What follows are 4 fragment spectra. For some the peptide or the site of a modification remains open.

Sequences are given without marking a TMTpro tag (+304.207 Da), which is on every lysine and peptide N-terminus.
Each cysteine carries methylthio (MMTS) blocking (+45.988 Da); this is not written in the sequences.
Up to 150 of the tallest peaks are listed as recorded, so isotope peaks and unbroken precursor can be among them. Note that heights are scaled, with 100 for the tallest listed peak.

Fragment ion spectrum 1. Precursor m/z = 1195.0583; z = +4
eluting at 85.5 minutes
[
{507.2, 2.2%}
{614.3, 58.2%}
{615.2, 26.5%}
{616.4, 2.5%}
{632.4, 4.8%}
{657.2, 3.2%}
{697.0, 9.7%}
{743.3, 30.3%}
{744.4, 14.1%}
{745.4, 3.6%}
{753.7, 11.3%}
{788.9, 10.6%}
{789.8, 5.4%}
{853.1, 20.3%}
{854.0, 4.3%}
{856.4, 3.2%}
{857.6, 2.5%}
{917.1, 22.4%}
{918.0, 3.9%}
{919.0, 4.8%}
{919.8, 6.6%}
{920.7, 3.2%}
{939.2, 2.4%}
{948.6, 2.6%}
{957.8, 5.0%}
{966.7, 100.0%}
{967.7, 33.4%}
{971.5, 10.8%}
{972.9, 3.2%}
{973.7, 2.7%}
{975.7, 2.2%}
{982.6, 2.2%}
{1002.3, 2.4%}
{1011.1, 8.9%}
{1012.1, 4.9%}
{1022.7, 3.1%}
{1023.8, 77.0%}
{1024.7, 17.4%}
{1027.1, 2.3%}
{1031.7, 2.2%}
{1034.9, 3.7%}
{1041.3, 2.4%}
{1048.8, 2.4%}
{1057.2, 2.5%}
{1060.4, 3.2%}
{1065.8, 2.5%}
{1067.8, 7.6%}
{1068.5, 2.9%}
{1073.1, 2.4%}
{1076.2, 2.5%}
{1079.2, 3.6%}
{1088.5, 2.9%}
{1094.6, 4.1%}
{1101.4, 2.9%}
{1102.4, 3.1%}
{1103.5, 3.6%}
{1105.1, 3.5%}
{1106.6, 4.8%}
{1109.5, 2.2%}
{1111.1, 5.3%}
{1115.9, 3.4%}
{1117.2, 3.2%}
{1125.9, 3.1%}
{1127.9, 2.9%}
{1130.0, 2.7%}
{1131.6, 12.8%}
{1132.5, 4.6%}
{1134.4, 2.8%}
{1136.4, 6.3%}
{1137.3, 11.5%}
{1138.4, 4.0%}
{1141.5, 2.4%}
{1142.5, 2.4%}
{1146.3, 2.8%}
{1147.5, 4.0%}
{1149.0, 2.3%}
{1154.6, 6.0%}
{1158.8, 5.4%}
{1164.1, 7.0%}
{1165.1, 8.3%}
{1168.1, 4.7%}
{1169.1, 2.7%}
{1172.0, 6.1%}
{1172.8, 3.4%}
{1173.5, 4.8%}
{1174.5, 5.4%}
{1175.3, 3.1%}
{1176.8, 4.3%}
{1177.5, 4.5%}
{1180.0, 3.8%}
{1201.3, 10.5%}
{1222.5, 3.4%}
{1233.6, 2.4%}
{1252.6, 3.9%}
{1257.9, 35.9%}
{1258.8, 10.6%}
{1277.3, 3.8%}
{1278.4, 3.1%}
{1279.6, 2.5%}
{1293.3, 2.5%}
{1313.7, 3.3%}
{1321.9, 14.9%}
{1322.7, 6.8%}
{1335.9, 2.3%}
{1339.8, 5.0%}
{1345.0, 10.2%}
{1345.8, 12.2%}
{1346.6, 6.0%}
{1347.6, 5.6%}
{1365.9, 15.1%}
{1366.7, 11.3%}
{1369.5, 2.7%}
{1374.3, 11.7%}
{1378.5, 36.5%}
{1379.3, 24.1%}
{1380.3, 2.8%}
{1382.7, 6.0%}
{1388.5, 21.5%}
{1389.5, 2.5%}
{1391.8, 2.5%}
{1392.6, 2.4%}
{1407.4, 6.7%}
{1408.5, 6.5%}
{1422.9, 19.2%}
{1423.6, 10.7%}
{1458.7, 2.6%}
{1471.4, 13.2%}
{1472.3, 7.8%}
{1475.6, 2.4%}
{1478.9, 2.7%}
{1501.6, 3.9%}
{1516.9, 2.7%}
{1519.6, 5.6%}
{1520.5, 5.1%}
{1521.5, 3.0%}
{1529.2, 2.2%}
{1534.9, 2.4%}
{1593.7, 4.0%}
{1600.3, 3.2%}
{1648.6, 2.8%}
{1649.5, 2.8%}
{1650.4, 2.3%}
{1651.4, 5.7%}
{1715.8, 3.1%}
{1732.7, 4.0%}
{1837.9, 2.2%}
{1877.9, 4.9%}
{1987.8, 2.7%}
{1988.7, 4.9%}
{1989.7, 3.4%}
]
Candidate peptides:
1) SDASREELAELAQQVNPEEIQLGEDEDEDEMDLEPNEVR isolated at M+2 - fairly high
2) SDASREELAELAQQVN(deam)PEEIQLGEDEDEDEMDLEPNEVR isolated at M+1 - very low
Theoretical neutral mass: 4774.1848 Da
Species: Homo sapiens
Fragment assignments for the first candidate:
507.2,b2
614.3,y5
615.2,y5 isotope
697.0,b10++
743.3,y6
744.4,y6 isotope
753.7,b11++
788.9,b12++
853.1,b13++
856.4,y7
917.1,b14++
966.7,b15++
971.5,y8
1011.1,y17++
1023.8,b16++
1102.4,y9
1131.6,y19++
1201.3,b19++
1257.9,b20++
1321.9,b21++
1365.9,y23++
1378.5,b22++
1422.9,y24++
1423.6,y37+++
1471.4,b24++
1475.6,y12

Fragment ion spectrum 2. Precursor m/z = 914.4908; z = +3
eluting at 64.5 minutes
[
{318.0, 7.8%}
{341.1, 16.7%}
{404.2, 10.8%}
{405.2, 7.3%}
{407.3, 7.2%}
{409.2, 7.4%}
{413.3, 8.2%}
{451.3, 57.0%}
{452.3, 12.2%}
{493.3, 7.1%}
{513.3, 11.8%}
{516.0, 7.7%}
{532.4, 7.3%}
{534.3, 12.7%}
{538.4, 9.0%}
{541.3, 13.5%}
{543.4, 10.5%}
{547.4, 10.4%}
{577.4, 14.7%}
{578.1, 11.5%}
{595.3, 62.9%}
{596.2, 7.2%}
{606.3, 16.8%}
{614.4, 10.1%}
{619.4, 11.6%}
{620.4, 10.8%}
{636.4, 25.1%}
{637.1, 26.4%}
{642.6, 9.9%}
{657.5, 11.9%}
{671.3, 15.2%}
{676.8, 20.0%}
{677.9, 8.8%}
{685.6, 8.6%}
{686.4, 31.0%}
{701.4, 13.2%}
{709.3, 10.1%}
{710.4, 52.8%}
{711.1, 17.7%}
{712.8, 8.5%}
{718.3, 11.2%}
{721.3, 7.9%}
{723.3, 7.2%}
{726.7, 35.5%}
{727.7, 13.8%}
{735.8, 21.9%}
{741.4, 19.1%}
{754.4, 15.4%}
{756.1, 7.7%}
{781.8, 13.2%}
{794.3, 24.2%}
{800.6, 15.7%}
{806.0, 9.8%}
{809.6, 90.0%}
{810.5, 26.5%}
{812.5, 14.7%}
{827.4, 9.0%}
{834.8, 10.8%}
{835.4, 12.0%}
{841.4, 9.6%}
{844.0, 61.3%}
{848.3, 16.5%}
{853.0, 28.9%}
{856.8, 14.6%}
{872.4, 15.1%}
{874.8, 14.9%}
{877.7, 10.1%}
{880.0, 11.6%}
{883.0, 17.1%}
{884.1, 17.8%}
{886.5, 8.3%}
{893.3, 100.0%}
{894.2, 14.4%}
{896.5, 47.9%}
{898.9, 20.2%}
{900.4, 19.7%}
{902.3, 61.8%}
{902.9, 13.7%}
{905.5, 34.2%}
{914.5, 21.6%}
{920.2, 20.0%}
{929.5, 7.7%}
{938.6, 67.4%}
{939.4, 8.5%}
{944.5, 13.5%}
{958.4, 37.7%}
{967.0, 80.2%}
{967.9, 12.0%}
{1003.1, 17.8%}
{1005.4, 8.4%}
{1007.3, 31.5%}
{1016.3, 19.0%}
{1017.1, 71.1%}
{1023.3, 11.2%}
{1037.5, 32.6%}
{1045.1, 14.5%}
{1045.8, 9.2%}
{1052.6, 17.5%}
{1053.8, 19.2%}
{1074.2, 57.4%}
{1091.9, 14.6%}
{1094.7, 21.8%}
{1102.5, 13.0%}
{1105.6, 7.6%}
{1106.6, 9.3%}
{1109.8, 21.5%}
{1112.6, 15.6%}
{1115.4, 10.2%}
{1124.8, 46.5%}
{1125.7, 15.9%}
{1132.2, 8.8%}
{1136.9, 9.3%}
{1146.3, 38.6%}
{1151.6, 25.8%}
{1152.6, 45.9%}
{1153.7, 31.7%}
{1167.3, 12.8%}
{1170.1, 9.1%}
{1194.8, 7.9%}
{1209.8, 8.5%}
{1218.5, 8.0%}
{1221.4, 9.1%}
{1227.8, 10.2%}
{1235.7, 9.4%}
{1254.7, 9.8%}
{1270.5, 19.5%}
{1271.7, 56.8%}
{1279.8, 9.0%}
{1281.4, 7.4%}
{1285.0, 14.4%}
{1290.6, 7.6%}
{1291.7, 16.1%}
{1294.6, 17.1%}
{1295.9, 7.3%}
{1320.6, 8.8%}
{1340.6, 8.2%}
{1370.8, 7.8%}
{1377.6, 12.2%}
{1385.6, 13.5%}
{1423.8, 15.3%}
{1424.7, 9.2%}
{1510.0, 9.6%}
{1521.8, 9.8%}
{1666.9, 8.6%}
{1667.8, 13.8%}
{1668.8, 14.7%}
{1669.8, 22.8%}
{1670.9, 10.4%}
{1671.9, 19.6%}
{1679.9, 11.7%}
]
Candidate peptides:
1) VHTVVASNN(deam)GSVFSVEVDGSK - fairly high
2) VHTVVASN(deam)NGSVFSVEVDGSK - very low
Theoretical neutral mass: 2740.4529 Da
Species: Homo sapiens
Fragment assignments for the first candidate:
451.3,y1
452.3,y1 isotope
538.4,y2
541.3,b2
577.4,y3-H2O
595.3,y3
596.2,y3 isotope
614.4,a3 or b9++
710.4,y4
735.8,b12++
741.4,b4
809.6,b13++ or y5
812.5,a5
844.0,b14-H2O++
853.0,b14++
872.4,y14++
902.3,b15++
938.6,y6
967.0,b16++
1037.5,y7
1074.2,b18++
1102.5,b19++
1106.6,y8-H2O
1112.6,b8
1124.8,y8
1125.7,y8 isotope
1146.3,b20++
1170.1,y20++
1227.8,b9
1254.7,y9-NH3
1271.7,y9
1370.8,y10

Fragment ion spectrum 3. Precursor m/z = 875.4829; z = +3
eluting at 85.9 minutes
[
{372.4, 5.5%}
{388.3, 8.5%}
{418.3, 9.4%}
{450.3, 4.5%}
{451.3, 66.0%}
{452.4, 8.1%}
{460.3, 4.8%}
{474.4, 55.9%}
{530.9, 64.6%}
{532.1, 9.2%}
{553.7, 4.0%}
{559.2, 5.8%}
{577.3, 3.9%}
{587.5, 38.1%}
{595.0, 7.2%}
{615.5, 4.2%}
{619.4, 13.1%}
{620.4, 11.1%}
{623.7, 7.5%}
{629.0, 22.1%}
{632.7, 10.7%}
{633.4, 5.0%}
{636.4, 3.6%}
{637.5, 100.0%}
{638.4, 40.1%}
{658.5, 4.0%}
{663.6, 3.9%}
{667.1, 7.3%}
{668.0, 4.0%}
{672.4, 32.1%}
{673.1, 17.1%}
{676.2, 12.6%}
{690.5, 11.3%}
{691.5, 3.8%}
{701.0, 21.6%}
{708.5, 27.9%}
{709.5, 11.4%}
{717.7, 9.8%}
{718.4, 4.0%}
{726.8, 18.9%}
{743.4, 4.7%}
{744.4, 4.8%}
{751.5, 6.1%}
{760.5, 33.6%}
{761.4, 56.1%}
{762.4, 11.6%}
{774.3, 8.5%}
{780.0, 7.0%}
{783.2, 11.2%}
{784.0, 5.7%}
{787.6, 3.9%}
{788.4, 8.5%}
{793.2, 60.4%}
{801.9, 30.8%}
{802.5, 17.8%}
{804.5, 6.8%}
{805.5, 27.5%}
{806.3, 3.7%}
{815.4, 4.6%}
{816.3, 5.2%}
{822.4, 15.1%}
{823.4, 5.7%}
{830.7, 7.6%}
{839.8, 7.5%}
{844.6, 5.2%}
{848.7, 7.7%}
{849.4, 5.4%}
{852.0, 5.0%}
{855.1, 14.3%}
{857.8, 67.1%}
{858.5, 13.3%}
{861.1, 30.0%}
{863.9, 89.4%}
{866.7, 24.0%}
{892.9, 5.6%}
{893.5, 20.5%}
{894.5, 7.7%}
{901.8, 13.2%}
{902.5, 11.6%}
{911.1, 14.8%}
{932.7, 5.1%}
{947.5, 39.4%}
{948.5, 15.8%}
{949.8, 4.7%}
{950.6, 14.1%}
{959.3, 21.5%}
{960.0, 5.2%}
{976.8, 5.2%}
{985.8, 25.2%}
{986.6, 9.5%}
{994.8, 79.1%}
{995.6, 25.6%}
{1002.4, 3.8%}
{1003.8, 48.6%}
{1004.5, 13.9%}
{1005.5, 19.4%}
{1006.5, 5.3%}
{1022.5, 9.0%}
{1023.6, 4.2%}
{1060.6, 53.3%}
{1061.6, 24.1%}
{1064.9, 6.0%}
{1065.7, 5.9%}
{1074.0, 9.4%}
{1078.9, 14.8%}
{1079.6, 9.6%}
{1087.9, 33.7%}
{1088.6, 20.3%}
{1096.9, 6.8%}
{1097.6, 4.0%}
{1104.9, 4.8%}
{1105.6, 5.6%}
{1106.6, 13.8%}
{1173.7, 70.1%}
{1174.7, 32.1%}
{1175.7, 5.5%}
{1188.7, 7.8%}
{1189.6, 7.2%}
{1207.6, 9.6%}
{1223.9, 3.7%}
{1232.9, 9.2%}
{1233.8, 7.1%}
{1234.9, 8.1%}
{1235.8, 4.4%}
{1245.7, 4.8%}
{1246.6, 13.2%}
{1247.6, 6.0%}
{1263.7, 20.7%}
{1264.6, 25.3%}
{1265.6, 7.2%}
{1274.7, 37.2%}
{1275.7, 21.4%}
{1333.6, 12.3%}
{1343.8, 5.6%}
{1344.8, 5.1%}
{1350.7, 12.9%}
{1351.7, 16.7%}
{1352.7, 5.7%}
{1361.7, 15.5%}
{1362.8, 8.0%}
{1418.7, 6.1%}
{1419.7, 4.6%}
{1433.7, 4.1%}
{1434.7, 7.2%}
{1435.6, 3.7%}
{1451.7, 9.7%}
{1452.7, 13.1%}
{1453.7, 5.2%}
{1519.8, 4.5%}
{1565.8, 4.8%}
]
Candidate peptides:
1) INTQWLLTSGTT(-h2o)EANAWK - low
2) INTQWLLTSGT(-h2o)TEANAWK - very low
3) INTQWLLTS(-h2o)GTTEANAWK - very low
4) INTQWLLT(-h2o)SGTTEANAWK - very low
Species: Streptomyces avidinii
Fragment assignments for the first candidate:
418.3,b1
451.3,y1
452.4,y1 isotope
474.4,b5++
530.9,b6++
587.5,b7++
619.4,y2-H2O
632.7,y9++
633.4,b3
637.5,y2
638.4,y2 isotope
672.4,b9-H2O++
690.5,y3-H2O
701.0,b10-H2O++
708.5,y3
709.5,y3 isotope
726.8,y11++
743.4,b4-H2O
744.4,b4-NH3
760.5,b11++
761.4,b4
762.4,b4 isotope
783.2,y12++
793.2,b12-H2O++
801.9,b12++
804.5,y4-H2O
805.5,y4-NH3
806.3,y4-NH3 isotope
822.4,y4
823.4,y4 isotope
857.8,b13-H2O++
866.7,b13++
893.5,y5
894.5,y5 isotope
947.5,b5
948.5,b5 isotope
959.3,b15++
994.8,b16++
1004.5,y6-H2O
1005.5,y6-NH3
1006.5,y6-NH3 isotope
1022.5,y6
1023.6,y6 isotope
1060.6,b6
1061.6,b6 isotope
1087.9,b17++
1088.6,y7-NH3
1105.6,y7
1173.7,b7
1174.7,b7 isotope
1188.7,y8-H2O
1245.7,y9-H2O
1263.7,y9
1274.7,b8
1275.7,b8 isotope
1333.6,y10-NH3
1343.8,b9-H2O
1350.7,y10
1361.7,b9
1362.8,b9 isotope
1418.7,b10
1419.7,b10 isotope
1451.7,y11
1519.8,b11

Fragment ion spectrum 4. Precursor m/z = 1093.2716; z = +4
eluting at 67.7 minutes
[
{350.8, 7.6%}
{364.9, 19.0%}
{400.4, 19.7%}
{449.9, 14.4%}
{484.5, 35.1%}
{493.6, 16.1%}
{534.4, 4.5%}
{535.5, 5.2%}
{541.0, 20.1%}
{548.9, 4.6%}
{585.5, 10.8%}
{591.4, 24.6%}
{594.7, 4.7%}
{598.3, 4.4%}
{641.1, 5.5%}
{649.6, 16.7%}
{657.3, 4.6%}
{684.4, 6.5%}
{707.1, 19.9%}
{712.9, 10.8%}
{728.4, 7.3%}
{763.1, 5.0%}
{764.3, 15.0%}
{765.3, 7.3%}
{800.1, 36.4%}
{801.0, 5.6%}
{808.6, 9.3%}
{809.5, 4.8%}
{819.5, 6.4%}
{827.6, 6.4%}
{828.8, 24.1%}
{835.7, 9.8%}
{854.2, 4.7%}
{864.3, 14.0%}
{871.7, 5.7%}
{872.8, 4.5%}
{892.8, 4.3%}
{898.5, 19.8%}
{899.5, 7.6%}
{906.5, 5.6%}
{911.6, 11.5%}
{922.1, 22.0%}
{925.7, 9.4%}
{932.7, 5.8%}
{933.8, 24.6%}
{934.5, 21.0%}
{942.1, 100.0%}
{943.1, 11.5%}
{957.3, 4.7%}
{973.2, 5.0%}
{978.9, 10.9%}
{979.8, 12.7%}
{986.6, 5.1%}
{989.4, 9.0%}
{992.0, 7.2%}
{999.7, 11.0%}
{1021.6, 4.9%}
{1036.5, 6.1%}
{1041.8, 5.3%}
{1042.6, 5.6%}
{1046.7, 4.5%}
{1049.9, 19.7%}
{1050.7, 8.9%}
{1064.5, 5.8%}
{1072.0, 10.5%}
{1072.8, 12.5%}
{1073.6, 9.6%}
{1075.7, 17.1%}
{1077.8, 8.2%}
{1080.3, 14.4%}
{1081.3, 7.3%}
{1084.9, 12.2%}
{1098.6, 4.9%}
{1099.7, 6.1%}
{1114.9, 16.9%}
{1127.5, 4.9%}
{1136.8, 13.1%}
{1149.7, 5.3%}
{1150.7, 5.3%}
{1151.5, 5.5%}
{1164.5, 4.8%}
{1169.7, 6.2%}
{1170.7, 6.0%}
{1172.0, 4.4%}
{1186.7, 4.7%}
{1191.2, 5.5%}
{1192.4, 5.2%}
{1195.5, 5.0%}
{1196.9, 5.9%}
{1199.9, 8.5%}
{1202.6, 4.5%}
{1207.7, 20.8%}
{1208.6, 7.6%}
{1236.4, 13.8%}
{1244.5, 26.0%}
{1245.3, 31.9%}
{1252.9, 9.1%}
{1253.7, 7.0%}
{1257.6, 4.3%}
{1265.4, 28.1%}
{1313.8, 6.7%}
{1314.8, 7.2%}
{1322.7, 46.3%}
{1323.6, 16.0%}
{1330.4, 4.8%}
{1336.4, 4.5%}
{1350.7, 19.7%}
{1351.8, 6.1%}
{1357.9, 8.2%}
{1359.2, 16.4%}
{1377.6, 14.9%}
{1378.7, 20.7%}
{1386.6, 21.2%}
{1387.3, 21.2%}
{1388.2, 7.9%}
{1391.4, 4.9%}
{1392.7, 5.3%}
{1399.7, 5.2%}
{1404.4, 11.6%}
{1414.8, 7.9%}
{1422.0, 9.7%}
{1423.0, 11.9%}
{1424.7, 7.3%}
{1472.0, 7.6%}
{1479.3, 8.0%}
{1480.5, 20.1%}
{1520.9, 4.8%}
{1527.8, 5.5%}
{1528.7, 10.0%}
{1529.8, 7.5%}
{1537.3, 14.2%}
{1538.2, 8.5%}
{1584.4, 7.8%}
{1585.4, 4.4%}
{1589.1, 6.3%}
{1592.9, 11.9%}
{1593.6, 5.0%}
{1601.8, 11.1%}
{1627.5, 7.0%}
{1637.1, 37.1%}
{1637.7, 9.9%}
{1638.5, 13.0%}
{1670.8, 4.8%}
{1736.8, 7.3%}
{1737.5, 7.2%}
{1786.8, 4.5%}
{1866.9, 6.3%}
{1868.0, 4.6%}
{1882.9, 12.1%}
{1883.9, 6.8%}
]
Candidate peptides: unknown

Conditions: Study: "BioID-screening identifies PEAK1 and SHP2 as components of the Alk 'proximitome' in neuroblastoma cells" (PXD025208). Biological source: Homo sapiens. Sample conditions: strain: neuroblastoma cell line expressing inducible ALK-BirA*; material: cells; extract: streptavidin pull-down of biotinylated proteins. Protein cleavage by trypsin. Spectra were recorded on Orbitrap Fusion Lumos using CID fragmentation. Low-resolution MS/MS; allow 0.5 m/z on fragment masses.